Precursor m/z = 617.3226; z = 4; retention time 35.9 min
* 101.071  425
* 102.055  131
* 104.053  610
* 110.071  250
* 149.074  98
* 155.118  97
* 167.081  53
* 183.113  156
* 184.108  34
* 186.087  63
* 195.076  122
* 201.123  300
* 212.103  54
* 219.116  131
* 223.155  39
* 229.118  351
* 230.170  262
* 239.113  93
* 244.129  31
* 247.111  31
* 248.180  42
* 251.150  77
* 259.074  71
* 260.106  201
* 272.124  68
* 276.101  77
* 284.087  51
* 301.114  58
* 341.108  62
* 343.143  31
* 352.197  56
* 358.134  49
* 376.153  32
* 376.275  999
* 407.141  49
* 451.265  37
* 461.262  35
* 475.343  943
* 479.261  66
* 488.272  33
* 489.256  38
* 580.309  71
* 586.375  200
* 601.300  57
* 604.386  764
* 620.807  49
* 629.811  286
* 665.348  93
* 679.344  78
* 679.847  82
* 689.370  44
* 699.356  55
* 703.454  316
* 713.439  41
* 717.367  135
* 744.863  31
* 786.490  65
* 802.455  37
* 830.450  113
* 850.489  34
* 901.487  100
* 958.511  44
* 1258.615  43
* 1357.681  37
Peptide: VELHTHLAGQDGVMQM[+15.9949]VEVK[+229.1629] [fairly high, 95%]
Modifications: oxidation on M16 and a TMT 6/10/11-plex tag on K20
Molecular formula: C103[13C]4H177N28[15N]O33S2
Monoisotopic mass: 2465.2610 Da
Error: +0.1 ppm
Matched intensity: 88%
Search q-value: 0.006
Residues whose order the peaks leave open: V1-E2, L3-H4, Q10-D11
Fragment assignments: 376.275 is y(1), 475.343 is y(2), 604.386 is y(3), 104.053 is immonium M, 101.071 is immonium Q, 229.118 is b(2), 703.454 is y(4), 201.123 is a(2), 629.811 is b(12) 2+, 230.170 is whole tag, 110.071 is immonium H, 260.106 is MQ internal, 586.375 is y(3)-H2O, 717.367 is b(6), 219.116 is M[+15.9949]V-CO internal, 102.055 is immonium E, 830.450 is b(7), 901.487 is b(8), 239.113 is HT internal, 679.847 is b(13) 2+ M+1, 679.344 is b(13) 2+, 251.150 is LH internal, 276.101 is QM[+15.9949] internal, 580.309 is b(5), 272.124 is DGV internal, 479.261 is b(4), 786.490 is y(5)-CH4SO, 186.087 is GQ internal, 301.114 is GQD internal, 601.300 is b(11) 2+, 352.197 is LHT internal, 699.356 is b(6)-H2O, 358.134 is GQDG internal, 620.807 is b(12)-H2O 2+, 407.141 is MQM[+15.9949] internal, 958.511 is b(9), 689.370 is a(6), 1258.615 is b(12), 223.155 is LH-CO internal, 489.256 is LHTH internal, 802.455 is a(7), 1357.681 is b(13), 451.265 is a(4), 850.489 is y(5), 376.153 is M[+15.9949]VE internal, 744.863 is b(14) 2+, 247.111 is M[+15.9949]V internal

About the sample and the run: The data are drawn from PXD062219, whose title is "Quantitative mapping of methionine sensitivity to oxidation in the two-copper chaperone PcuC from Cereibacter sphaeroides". The sample originates from Cereibacter sphaeroides. Recorded for this sample: material: purified recombinant protein (PcuC). Protein digestion was performed with trypsin. Analysis was carried out on Q Exactive.